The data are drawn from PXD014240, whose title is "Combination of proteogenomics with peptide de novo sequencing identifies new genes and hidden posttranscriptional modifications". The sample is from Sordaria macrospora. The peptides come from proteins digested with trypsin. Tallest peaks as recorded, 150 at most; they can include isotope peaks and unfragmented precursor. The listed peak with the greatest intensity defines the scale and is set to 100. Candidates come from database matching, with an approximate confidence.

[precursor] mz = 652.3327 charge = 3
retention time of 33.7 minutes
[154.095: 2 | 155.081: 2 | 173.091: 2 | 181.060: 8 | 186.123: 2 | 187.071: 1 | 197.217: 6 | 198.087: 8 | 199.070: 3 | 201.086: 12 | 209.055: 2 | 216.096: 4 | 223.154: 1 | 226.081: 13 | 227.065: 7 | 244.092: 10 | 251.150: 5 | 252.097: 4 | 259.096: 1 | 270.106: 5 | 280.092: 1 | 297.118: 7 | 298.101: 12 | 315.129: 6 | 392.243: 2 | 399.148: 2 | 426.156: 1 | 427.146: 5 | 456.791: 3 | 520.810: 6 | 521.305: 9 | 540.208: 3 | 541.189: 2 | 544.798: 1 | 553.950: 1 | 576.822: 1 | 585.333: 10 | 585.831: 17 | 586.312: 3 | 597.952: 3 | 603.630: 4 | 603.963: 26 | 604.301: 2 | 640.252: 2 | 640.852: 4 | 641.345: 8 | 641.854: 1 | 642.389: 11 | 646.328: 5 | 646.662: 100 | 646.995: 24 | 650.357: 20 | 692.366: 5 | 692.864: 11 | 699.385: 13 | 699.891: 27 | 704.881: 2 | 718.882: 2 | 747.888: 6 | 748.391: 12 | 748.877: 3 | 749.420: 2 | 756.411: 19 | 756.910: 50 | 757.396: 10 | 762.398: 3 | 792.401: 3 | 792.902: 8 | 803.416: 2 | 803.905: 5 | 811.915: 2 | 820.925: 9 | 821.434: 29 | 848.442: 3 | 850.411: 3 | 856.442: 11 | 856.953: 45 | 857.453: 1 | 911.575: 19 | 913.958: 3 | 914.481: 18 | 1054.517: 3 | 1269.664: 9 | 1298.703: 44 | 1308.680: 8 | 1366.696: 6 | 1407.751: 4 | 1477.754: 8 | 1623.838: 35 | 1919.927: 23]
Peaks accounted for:
173.091: internal AE-CO
187.071: internal DA
201.086: internal AE
216.096: a2
226.081: b2-H2O
227.065: b2-NH3
244.092: b2
297.118: b3-H2O
298.101: b3-NH3
315.129: b3
426.156: b4-H2O
427.146: b4-NH3
520.810: y8++
540.208: b5-H2O
541.189: b5-NH3
576.822: y9-NH3++
585.333: y9++
640.252: b6-NH3
640.852: y10-H2O++
641.345: y10-NH3++
642.389: y5
646.328: precursor-H2O+++
646.662: precursor-NH3+++
646.995: precursor-NH3+++ isotope
699.385: y11++
747.888: y12-NH3++
756.411: y12++
811.915: y13-H2O++
820.925: y13++
856.442: y14++
911.575: y7
913.958: y15++
1298.703: y10
1623.838: y13-NH3
Best match: QDAENVEEELRPLREK
Probability correct: 99%
Competing matches: none
PTMs: none | Formula: C81H135N25O31 | Calculated monoisotopic mass: 1953.9756 Da | Precursor error: +0.4 ppm | Matched intensity: 48% | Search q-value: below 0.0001 | Source protein: Clp R domain-containing protein (SMACR_08097, A0A8S8ZQW4) | Residues: 465-480 | Taxon: Sordaria macrospora | Residues whose order the peaks leave open: L10-R11, P12-K16